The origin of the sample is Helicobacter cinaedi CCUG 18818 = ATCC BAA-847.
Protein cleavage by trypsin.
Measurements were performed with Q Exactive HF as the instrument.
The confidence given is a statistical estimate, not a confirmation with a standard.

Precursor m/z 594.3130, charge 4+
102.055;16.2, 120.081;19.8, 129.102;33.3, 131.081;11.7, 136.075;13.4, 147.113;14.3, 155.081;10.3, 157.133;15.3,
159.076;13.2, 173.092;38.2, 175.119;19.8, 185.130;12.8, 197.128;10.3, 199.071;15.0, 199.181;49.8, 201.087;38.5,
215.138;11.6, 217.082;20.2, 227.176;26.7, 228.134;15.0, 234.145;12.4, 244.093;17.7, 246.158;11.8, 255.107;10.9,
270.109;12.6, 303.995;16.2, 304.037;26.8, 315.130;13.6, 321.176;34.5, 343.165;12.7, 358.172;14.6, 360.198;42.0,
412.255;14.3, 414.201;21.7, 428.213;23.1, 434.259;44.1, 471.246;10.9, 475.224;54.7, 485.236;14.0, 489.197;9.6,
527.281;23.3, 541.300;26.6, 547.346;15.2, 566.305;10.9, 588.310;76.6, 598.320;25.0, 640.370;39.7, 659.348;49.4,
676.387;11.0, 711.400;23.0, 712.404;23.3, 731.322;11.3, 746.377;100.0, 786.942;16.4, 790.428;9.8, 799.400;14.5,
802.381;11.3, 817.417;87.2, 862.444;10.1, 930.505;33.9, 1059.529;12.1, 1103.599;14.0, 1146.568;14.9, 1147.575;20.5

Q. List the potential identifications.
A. AELDNKMPMIKDVVNEILSSK
Confidence in the match: 99%

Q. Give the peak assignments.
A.
- y1, 147.11
- y2, 234.15
- y3, 321.18
- y4, 434.26
- y5, 547.35
- y6, 676.39
- y7, 790.43
- y10, 1103.60
- y14(2+), 786.94
- b2, 201.09
- b7, 802.38
- y1-18, 129.10
- a2, 173.09
- immonium E, 102.06

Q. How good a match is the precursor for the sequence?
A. With a calculated m/z of 594.3144, the error comes to -2.3 ppm.

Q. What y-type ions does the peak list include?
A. y1, y2, y3, y4, y5, y6, y7, y10 and y14.

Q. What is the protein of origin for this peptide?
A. Flagellar protein FliL (fliL, A0AAI8MMR6), residues 134 to 154.

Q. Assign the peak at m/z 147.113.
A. The peak at m/z 147.113 belongs to y1, i.e. the last residue (K), charge 1+.